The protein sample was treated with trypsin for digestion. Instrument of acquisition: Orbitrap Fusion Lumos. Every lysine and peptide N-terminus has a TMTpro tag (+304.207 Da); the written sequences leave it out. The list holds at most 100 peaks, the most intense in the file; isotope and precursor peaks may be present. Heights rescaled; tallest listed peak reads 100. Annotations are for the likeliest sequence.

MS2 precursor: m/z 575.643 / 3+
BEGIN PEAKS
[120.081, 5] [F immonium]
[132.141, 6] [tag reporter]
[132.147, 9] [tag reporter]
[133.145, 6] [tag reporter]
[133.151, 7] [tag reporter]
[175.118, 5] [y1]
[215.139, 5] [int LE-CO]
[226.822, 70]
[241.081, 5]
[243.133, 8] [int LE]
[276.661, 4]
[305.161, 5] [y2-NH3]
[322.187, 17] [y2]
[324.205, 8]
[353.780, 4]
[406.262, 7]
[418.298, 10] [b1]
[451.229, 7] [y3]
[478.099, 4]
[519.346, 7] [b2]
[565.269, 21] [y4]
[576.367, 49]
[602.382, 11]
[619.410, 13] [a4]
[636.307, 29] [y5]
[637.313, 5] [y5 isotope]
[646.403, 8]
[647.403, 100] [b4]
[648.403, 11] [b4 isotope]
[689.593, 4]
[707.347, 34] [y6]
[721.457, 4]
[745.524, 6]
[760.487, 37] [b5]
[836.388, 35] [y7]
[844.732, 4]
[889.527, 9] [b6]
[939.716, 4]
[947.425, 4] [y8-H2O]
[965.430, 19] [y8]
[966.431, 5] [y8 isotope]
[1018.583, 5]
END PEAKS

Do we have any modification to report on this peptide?
No, nothing to report.

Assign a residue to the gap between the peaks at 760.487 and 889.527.
Peak-to-peak difference 129.040; matches glutamate (E), residue mass 129.043.

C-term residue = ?
R, arginine.

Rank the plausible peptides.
{"LTGALEEAANEFR": "99%"}

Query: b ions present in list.
b1, b2, b4, b5 and b6.